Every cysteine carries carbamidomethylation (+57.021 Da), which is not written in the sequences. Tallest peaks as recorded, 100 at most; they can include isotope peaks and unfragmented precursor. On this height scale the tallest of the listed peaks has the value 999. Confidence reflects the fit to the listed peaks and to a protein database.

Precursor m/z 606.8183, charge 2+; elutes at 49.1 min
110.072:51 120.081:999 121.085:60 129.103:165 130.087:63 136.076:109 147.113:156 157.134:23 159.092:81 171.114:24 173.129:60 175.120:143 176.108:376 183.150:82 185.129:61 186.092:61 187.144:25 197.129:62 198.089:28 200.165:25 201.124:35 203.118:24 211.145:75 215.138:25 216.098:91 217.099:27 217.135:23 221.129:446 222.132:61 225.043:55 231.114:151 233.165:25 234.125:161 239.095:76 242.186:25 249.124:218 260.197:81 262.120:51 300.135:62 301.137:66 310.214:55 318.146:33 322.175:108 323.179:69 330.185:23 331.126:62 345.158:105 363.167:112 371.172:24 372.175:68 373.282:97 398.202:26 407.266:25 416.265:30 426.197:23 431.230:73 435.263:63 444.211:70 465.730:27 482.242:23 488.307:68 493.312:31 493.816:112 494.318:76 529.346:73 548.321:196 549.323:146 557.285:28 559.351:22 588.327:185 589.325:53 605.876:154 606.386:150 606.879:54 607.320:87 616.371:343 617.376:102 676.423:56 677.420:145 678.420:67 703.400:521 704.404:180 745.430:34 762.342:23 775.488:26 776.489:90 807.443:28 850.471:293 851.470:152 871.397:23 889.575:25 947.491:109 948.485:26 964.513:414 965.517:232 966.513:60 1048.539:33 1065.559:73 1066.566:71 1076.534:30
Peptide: FTNFSGADLLK (very high, 99%)
Mods: none | Elemental formula: C56H85N13O17 | Theoretical neutral mass: 1211.6186 Da | Precursor error: +2.8 ppm | Share of listed intensity explained: 57% | Protein match: Alpha-globin transcription factor CP2 (TFCP2, Q12800) | Taxon: Homo sapiens | Precursor neutral mass: 1211.622 Da
Annotated peaks: 120.081 -> imm F, 121.085 -> imm F iso1, 129.103 -> y1-18, 130.087 -> y1-17, 147.113 -> y1, 198.089 -> internal TN-18, 216.098 -> internal TN, 217.099 -> internal TN iso1, 221.129 -> a2, 222.132 -> a2 iso1, 231.114 -> b2-18, 234.125 -> internal NF-28, 242.186 -> y2-18, 249.124 -> b2, 260.197 -> y2, 262.120 -> internal NF, 331.126 -> internal SGAD, 345.158 -> b3-18, 363.167 -> b3, 373.282 -> y3, 488.307 -> y4, 559.351 -> y5, 616.371 -> y6, 617.376 -> y6 iso1, 703.400 -> y7, 704.404 -> y7 iso1, 850.471 -> y8, 851.470 -> y8 iso1, 947.491 -> y9-17, 964.513 -> y9, 965.517 -> y9 iso1, 966.513 -> y9 iso2, 1048.539 -> y10-17, 1065.559 -> y10, 1066.566 -> y10 iso1

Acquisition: The material is from Homo sapiens. The peptide ions were fragmented by HCD.